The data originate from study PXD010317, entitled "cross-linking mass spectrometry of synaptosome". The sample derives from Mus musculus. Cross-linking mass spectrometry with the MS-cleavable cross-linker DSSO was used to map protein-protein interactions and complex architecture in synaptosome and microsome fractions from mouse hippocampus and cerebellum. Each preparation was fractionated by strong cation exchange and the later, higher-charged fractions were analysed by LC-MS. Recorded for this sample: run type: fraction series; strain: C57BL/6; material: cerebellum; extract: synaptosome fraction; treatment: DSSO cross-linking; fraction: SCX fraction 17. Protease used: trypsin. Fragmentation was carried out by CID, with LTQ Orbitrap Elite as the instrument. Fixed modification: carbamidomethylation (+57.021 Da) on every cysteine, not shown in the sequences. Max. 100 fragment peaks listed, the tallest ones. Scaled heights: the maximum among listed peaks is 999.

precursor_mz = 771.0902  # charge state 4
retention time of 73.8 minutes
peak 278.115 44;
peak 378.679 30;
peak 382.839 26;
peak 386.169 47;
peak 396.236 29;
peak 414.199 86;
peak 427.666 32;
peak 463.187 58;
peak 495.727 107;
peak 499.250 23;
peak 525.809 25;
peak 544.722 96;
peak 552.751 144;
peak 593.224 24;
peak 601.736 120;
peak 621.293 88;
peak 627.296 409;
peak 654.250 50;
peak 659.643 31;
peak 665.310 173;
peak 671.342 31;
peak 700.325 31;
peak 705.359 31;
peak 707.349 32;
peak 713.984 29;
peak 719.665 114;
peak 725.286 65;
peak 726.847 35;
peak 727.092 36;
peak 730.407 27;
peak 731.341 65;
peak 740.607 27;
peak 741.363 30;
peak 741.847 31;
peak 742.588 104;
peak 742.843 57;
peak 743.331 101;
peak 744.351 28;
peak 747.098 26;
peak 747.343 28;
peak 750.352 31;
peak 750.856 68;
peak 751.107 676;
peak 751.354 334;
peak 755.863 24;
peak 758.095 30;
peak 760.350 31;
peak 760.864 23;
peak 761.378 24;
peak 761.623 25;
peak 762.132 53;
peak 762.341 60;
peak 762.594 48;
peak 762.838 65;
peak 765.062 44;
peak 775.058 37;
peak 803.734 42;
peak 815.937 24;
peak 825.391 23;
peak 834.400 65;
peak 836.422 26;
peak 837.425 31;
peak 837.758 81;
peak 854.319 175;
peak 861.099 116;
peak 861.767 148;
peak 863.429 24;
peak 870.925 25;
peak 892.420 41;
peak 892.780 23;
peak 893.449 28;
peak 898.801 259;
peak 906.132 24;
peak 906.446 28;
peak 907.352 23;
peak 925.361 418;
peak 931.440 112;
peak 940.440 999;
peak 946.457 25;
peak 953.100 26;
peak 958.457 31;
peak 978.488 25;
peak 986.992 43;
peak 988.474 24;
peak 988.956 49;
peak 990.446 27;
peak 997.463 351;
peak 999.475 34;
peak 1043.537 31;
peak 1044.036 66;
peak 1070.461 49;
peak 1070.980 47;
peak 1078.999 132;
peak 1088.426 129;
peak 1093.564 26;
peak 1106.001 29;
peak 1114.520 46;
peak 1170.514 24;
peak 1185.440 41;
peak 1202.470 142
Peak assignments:
525.809 y9++
705.359 y12++ +EDD
834.400 y14++ +EE
940.440 y16++ +PD
627.296 y16+++
997.463 y17++ +N
665.310 y17+++
1078.999 y18++ +Y
719.665 y18+++
1114.520 y19++ +A
654.250 b5
725.286 b6 +A
854.319 b7 +E
427.666 b7++
925.361 b8 +A
463.187 b8++
1088.426 b9 +Y
544.722 b9++
1202.470 b10 +N
601.736 b10++
760.864 y13-H2O++
825.391 y14-H2O++
931.440 y16-H2O++
988.956 y17-NH3++
1106.001 y19-NH3++
1170.514 y20-NH3++
396.236 b4-H3PO4
378.679 b7-H3PO4++
907.352 b8-H2O
414.199 b8-H3PO4++
990.446 b9-H3PO4
495.727 b9-H3PO4++
1185.440 b10-NH3
552.751 b10-H3PO4++
593.224 b10-NH3++
278.115 internal-YN
Possible identities:
- RAS[+79.9663]VCAEAYNPDEEEDDAESRIIHPK (85%)
- something unlisted (15%)
Modified residues: phosphorylation on S3 | Formula: C124H194N37O51PS | Monoisotopic mass: 3080.3183 Da | Precursor mass error: +4.4 ppm | Backbone bonds with an ion: 9 of 25 | Source protein: cAMP-dependent protein kinase type II-beta regulatory subunit (Prkar2b, P31324) | Location: 110-135 | Observed mass: 3080.332 Da